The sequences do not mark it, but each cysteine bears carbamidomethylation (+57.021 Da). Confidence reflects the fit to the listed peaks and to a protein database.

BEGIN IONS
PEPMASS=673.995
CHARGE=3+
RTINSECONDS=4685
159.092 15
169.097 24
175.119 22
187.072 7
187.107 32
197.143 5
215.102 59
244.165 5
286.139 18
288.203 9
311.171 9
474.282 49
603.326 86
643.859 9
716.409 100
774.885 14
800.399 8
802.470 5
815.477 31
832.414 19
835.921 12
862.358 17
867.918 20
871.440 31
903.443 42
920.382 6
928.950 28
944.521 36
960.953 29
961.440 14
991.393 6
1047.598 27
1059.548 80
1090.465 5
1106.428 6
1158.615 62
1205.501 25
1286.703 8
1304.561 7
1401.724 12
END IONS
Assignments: y1 +R (175.119), y2 +L (288.203), y3 +W (474.282), y4 +E (603.326), y5 +I (716.409), y6 +V (815.477), y7 +E (944.521), y8 +D (1059.548), y9 +V (1158.615), y10 +K (1286.703), y10²⁺ (643.859), y11 +D (1401.724), y12²⁺ +M[+15.9949] (774.885), y13²⁺ +D (832.414), y14²⁺ +A (867.918), y15²⁺ +A (903.443), y16²⁺ +D (960.953), b2 +VD (215.102), b3 +A (286.139), b8 (862.358), b9 +V (961.440), b11 +DE (1205.501), b12 +V (1304.561), y13-CH4SO²⁺ (800.399), y14-CH4SO²⁺ (835.921), y15-CH4SO²⁺ (871.440), y16-CH4SO²⁺ (928.950), a2 (187.107), DA internal (187.072), imm. W (159.092)
Plausible peptides:
1. VDAADM[+15.9949]DKVDEVIEWLR | 99%
PTMs: oxidation on M6
Formula: C87H138N22O31S
Monoisotopic mass: 2018.9619 Da
Explained intensity: 90%
Backbone bonds with an ion: 16 of 16
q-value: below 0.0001
From protein: Nucleotide exchange factor Fes1 domain-containing protein (SMACR_04417, A0A8S8ZNA8)

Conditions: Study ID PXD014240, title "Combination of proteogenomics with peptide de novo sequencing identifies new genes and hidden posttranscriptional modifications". The sample derives from Sordaria macrospora. Sample details: strain: R19027 (wild type); genotype: wild type; genome: PRJNA391581; material: mycelium; time: 7 days; medium: BMM liquid medium; method: trypsin digestion, pH 8. Protease used: trypsin.